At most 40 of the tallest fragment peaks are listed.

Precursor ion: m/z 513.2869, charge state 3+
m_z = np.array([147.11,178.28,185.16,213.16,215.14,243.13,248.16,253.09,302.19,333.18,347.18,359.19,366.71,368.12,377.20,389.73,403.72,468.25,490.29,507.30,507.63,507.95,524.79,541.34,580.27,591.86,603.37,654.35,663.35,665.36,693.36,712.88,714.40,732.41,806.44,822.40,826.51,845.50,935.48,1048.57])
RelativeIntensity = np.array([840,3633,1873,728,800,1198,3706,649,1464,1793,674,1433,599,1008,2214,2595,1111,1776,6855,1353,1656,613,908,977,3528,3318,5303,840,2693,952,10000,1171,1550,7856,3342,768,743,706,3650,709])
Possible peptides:
#1 LVDHDIIEILETK (firm, 99%)
Calculated monoisotopic mass: 1536.8399 Da | Protein match: ATP-dependent 6-phosphofructokinase (pfkA, O34529) | Observed mass: 1536.839 Da
Matched peaks: 147.11 = y1, 248.16 = y2, 377.20 = y3, 490.29 = y4, 603.37 = y5, 302.19 = y5++, 732.41 = y6, 366.71 = y6++, 845.50 = y7, 663.35 = y11++, 712.88 = y12++, 213.16 = b2, 580.27 = b5, 693.36 = b6, 347.18 = b6++, 806.44 = b7, 403.72 = b7++, 935.48 = b8, 468.25 = b8++, 1048.57 = b9, 524.79 = b9++, 359.19 = y3-H2O, 714.40 = y6-H2O, 654.35 = y11-H2O++, 185.16 = a2, 665.36 = a6, 215.14 = internal-IE-CO, 243.13 = internal-IE, 253.09 = internal-DH, 368.12 = internal-DHD

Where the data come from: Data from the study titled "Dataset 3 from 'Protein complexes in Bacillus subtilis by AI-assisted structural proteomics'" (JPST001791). The sample derives from Bacillus subtilis subsp. subtilis str. 168. Sample details: strain: 168; material: cells, soluble proteome; treatment: in-cell crosslinking with DSSO; extract: crosslinked peptides enriched by cation exchange and size exclusion chromatography. Proteins were cut into peptides with trypsin. Measurements were performed with Orbitrap Fusion Lumos as the instrument.